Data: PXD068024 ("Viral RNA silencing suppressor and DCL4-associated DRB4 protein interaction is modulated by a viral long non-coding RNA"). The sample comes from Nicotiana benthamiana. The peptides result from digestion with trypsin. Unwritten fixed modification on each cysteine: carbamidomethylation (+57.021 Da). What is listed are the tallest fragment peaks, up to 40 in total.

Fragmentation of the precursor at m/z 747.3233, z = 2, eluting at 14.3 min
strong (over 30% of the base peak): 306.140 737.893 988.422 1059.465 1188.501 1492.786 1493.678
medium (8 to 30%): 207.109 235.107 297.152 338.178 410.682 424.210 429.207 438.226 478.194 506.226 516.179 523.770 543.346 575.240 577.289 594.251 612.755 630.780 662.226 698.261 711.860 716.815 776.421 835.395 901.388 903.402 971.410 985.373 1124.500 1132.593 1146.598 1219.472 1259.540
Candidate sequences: {"SFAEASMNM(+15.99)AYQK": "60%", "SFAEASM(+15.99)NMAYQK": "40%"}
Neutral mass: 1492.632 Da
Fragment ions, assuming the first: 988.422: y8 | 1059.465: y9 | 1188.501: y10 | 306.140: b3 | 901.388: y7 | 575.240: b6-H2O | 235.107: b2 | 1259.540: y11 | 1219.472: b11 | 506.226: b5 | 207.109: a2 | 1124.500: y10-CH4SO | 985.373: b9